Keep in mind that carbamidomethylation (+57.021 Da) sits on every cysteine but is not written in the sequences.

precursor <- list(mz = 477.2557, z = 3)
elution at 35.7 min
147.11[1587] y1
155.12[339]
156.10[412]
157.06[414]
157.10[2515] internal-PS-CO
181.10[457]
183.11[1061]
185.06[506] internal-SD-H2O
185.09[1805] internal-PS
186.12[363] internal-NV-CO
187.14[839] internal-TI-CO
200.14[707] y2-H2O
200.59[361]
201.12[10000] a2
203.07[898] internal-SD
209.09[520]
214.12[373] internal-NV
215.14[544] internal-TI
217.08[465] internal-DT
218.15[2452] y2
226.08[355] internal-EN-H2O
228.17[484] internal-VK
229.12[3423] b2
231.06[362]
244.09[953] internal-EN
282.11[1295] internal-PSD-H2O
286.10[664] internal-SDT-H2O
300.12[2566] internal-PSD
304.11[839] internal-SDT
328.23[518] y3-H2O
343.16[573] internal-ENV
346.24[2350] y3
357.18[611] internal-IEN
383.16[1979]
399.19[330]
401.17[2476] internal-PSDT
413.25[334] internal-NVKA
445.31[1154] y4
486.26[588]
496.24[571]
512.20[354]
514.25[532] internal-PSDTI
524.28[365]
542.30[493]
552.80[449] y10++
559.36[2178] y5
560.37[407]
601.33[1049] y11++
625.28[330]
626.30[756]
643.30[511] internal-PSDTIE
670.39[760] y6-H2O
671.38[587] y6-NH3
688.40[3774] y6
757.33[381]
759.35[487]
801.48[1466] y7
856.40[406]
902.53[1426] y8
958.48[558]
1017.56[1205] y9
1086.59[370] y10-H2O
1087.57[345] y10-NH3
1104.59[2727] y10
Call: VEPSDTIENVKAK
Probability: 0.99
Mods: none | Chemical formula: C61H104N16O23 | Mass error: -0.5 ppm | Intensity explained: 83% | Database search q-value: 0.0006 | Specificity: one end was not made by the enzyme | Order not fixed by the main ion series: V1-E2

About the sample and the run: This sample is of Equus caballus origin. The enzyme used for digestion was trypsin. Fragmentation by HCD.